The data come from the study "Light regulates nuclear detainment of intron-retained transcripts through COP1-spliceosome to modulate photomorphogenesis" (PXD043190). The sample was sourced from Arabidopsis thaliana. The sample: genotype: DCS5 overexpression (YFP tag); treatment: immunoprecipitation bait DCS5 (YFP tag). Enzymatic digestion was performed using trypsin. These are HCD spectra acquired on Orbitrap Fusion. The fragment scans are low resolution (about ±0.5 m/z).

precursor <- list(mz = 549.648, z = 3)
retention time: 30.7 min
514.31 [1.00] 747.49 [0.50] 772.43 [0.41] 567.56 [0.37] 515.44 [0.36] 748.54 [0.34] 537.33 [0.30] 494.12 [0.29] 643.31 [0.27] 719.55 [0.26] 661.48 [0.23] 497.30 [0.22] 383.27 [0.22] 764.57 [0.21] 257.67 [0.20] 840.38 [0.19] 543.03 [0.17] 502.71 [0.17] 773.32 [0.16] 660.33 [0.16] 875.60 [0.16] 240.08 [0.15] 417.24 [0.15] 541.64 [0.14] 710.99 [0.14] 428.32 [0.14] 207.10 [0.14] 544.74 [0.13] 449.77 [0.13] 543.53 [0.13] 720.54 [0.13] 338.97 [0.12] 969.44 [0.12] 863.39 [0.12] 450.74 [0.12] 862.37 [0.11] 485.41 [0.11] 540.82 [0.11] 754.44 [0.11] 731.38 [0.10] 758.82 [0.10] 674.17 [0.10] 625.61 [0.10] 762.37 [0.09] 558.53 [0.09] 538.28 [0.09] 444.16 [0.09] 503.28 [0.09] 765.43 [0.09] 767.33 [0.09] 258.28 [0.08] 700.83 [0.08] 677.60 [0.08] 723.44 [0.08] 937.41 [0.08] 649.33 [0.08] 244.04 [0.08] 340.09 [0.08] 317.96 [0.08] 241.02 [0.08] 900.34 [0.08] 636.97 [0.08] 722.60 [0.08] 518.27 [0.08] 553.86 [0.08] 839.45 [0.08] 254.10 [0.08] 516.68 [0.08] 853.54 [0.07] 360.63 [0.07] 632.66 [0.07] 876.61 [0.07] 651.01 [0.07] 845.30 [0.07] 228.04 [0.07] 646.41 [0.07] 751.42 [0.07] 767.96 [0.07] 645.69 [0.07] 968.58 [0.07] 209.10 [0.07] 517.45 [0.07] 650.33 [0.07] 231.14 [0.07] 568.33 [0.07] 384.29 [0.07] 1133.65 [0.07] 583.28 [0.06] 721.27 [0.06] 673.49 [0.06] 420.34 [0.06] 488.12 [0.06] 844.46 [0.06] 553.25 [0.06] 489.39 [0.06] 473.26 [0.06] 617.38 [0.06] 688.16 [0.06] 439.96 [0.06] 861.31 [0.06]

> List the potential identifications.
{"IIRPGPLKEEPGGQR": 0.99}

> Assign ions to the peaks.
257.67: y5 2+
383.27: b3
384.29: b3 M+1
417.24: y4
497.30: y5-NH3
514.31: y5
515.44: y5 M+1
537.33: b5
538.28: b5 M+1
558.53: b10-H2O 2+
567.56: b10 2+
617.38: b6-NH3
643.31: y6
710.99: y13 2+
747.49: b7
767.33: y14 2+
772.43: y7
773.32: y7 M+1
875.60: b8
876.61: b8 M+1
1133.65: b10

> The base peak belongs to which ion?
The peak at m/z 514.31 is the ion y5, which here means the last 5 residues (PGGQR), charge 1+.

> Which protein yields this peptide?
Protein HIGH CHLOROPHYLL FLUORESCENCE PHENOTYPE 173, chloroplastic (HCF173, Q8W4D6), residues 507 to 521; number of other genes with the same peptide: 3.

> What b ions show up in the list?
b3, b5, b7, b8 and b10.